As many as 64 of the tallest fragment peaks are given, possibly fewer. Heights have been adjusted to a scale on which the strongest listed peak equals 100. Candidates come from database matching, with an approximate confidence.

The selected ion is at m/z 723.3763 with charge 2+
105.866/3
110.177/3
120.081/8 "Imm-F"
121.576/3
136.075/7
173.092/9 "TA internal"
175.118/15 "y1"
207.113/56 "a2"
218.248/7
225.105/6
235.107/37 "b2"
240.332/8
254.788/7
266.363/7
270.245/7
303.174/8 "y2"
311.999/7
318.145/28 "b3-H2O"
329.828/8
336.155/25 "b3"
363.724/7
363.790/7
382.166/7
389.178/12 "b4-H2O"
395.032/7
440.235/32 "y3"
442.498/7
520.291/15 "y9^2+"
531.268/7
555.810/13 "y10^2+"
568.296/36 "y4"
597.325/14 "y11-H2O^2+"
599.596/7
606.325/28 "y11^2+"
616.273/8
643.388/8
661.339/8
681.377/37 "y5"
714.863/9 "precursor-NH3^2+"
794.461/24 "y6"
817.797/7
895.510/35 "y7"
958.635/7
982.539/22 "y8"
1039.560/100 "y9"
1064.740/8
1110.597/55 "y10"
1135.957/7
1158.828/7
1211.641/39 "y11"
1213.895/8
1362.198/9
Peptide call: SFTAGSTLIQHQR
Match confidence: confident, 99%
Molecular formula: C62H100N20O20
Monoisotopic mass: 1444.7423 Da
Mass error: -2.9 ppm
Matched intensity: 77%
Backbone bonds with an ion: 11 of 12
Measured neutral mass: 1444.738 Da

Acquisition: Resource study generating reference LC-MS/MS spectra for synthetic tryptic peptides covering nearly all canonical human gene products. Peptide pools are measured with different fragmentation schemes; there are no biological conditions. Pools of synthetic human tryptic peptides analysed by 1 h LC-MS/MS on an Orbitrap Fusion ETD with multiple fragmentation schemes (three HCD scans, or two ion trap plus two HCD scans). Fragmentation mode: HCD. The peptides are synthetic standards.